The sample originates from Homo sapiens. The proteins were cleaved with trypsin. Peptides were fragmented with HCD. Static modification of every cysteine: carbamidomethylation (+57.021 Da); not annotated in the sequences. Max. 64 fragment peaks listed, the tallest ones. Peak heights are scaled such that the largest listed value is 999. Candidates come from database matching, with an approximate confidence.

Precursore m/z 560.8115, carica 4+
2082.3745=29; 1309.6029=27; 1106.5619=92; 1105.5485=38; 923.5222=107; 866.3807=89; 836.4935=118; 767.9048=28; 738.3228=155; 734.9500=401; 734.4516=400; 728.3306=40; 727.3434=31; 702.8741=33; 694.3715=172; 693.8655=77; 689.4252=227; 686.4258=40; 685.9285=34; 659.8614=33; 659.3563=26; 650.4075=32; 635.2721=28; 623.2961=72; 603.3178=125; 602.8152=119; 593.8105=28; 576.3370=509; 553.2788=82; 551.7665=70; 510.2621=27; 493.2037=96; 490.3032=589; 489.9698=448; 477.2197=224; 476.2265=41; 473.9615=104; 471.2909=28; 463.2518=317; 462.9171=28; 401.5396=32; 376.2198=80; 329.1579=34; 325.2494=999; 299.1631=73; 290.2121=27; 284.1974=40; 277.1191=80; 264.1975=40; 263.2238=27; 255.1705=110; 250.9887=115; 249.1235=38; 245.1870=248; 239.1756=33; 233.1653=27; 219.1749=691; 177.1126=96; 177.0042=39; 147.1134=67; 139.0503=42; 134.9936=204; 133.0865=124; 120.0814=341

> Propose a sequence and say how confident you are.
FESGDVKATVAVLSFILSSAAK, probability 0.99

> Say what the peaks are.
- y6, 576.3370
- imm. F, 120.0814
- y5, 463.2518
- y7, 689.4252
- b12++ iso1, 603.3178
- b12++, 602.8152
- y8, 836.4935
- y9, 923.5222
- b11++, 553.2788
- y4, 376.2198
- b2, 277.1191
- b14-H2O++, 693.8655
- y1, 147.1134
- int AVL, 284.1974
- b11, 1105.5485
- a2, 249.1235
- b13++ iso1, 659.8614
- b14++, 702.8741
- b12-H2O++, 593.8105
- b6, 635.2721
- b13++, 659.3563

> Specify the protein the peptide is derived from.
COMM domain-containing protein 4 (COMMD4, Q9H0A8), residues 60 to 81.

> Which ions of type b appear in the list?
b2, b6, b11, b12, b13 and b14.